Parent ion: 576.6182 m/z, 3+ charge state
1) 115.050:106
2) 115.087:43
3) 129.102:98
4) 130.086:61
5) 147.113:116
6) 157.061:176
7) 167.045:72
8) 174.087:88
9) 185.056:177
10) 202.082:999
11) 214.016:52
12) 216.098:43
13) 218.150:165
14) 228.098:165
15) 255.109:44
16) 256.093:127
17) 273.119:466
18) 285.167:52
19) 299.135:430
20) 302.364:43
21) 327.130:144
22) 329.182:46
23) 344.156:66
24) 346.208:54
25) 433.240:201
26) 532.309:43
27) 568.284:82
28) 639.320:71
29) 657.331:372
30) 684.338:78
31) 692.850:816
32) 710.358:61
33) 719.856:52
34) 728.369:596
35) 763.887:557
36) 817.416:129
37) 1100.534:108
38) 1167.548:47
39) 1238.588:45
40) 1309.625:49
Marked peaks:
ion	m/z
y1 +K	147.113
y2 +A	218.150
y3 +Q	346.208
y4 +S	433.240
y5 +V	532.309
y8 +NGN	817.416
y11 +PAD	1100.534
y13++ +GR	657.331
y14++ +A	692.850
y15++ +A	728.369
y16++ +A	763.887
b2 +SN	202.082
b3 +A	273.119
b4 +A	344.156
y1-H2O	129.102
y1-NH3	130.086
y3-NH3	329.182
y14-NH3++	684.338
y15-NH3++	719.856
b2-NH3	185.056
b3-H2O	255.109
b3-NH3	256.093
b4-NH3	327.130
a2	174.087
internal-SQ	216.098
internal-AGR	285.167
Assignment: SNAAAGRPADNGNVSQAK
Chance of being right: 0.99
Chemical formula: C68H114N26O27; Calculated mass: 1726.8347 Da; Intensity explained: 80%; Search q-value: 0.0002; Precursor neutral mass: 1726.833 Da; Cleavage: one end was not made by the enzyme; Residues whose order the peaks leave open: S1-N2, G6-R7, P8-D10, N11-N13

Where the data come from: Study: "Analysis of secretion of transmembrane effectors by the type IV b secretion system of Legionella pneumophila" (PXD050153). The sample derives from Legionella pneumophila. Protein cleavage by trypsin. Instrument and fragmentation method: Q Exactive, HCD.